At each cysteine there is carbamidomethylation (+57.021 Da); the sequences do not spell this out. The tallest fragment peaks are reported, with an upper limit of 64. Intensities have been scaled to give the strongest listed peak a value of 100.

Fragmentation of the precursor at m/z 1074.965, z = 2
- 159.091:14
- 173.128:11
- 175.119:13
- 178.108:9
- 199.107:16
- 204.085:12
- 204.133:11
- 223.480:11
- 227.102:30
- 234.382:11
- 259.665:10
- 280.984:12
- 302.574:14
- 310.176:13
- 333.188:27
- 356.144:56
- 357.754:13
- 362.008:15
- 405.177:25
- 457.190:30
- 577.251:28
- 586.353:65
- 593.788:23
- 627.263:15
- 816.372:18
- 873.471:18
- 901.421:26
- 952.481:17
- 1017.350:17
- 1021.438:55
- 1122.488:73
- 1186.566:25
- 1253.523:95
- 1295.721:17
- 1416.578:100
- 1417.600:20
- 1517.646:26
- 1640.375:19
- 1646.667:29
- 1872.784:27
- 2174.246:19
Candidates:
1) YLPEETYMTTLDDEDTGR (99%)
Molecular formula: C91H137N21O37S; Theoretical neutral mass: 2147.9205 Da; Backbone bonds with an ion: 10 of 17; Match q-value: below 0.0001; Measured neutral mass: 2147.915 Da; Residues whose order the peaks leave open: Y1-L2, P3-E4, T10-D13, E14-D15, T16-G17
Interpreted peaks: 175.119 y1; 199.107 internal PE-CO; 227.102 internal PE; 333.188 y3; 356.144 internal PEE; 457.190 internal PEET; 577.251 y5; 627.263 y11²⁺; 1021.438 y9; 1122.488 y10; 1253.523 y11; 1416.578 y12; 1517.646 y13; 1646.667 y14; 1872.784 y16

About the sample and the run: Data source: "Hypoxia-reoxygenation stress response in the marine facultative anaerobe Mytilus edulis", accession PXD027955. Sample origin: Mytilus edulis. Experimental condition: material: digestive gland mitochondria; extract: phosphoprotein enrichment; treatment: normoxic control. Enzyme used for proteolysis: trypsin. Spectra were acquired on Q Exactive.